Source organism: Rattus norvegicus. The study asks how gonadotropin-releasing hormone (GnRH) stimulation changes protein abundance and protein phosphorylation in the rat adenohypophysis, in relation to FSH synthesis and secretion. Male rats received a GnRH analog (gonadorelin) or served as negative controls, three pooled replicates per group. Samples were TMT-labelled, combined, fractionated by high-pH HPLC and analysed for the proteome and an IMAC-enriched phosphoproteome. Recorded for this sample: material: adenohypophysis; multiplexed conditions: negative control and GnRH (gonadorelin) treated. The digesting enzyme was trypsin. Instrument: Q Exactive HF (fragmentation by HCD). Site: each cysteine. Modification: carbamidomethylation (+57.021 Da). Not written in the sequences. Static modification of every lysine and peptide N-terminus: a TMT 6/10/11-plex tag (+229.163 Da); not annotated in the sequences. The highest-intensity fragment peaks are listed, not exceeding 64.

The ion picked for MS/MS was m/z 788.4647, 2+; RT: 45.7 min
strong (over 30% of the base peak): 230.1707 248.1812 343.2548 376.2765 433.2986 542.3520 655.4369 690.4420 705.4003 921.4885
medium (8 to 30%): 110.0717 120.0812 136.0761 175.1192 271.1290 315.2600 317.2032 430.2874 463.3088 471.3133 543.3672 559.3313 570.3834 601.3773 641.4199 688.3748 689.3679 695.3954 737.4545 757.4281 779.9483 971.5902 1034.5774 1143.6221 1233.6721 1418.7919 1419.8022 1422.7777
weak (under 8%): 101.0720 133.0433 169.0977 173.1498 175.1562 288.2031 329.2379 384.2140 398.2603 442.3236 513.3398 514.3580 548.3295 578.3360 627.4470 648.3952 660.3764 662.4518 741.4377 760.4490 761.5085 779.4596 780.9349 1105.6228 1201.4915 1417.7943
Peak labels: y1 (376.2765), y2 (433.2986), y3 (548.3295), y4 (695.3954), y6 (921.4885), y7 (1034.5774), y8 (1105.6228), y9 (1233.6721), b1 (343.2548), b2 (471.3133), b3 (542.3520), b4 (655.4369), b8 (1143.6221), a1 (315.2600), a3 (514.3580), parent-H2O²⁺ (779.4596), parent-NH3²⁺ (779.9483), imm Q (101.0720), imm F (120.0812), whole tag (230.1707)
Top hit: IQALPEFDGK
Probability: 99%
Modified residues: only the fixed ones; Elemental formula: C67[13C]8H120N14[15N]2O20; Calculated monoisotopic mass: 1574.9074 Da; Precursor mass error: +4.7 ppm; Bond coverage: 8 of 9; Protein: Endoplasmin (Hsp90b1, Q66HD0); Residues: 577-586; Species: Rattus norvegicus